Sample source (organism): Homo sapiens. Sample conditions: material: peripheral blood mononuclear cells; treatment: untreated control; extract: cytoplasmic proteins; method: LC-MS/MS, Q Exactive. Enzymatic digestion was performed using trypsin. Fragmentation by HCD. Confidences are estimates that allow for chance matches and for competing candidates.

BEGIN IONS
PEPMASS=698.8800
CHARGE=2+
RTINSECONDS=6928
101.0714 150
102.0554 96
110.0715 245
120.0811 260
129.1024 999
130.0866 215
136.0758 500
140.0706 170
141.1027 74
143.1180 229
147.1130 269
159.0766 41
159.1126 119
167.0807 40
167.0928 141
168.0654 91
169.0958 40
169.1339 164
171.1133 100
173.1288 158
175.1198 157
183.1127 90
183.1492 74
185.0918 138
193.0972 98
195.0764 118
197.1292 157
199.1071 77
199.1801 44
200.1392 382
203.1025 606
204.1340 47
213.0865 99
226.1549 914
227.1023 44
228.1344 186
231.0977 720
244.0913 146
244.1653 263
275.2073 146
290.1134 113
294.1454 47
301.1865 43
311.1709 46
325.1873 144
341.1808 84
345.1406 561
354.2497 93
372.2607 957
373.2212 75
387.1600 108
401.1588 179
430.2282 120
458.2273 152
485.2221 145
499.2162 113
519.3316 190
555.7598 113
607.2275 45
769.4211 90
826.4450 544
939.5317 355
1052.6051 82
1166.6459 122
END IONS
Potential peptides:
* TENLLGSYFPKK (confidence 99%)
PTMs: none
Formula: C65H101N15O19
Mass error: +4.0 ppm
Matched intensity: 70%
Bonds covered: 9 of 11
Protein match: Proteasome activator complex subunit 1 (PSME1, Q06323)
Position in protein: 25-36
Taxon: Homo sapiens
Observed mass: 1395.745 Da
Assignments: 129.1024 y1-H2O, 372.2607 y3, 226.1549 int(PK), 231.0977 b2, 203.1025 a2, 345.1406 b3, 826.4450 y7, 136.0758 imm(Y), 200.1392 int(NL-CO), 939.5317 y8, 147.1130 y1, 120.0811 imm(F), 143.1180 int(LG-CO), 130.0866 y1-NH3, 519.3316 y4, 228.1344 int(NL), 458.2273 b4, 275.2073 y2, 244.0913 int(EN), 1166.6459 y10, 430.2282 a4, 171.1133 int(LG), 213.0865 b2-H2O, 102.0554 imm(E), 354.2497 y3-H2O, 769.4211 y6, 1052.6051 y9, 373.2212 int(FPK)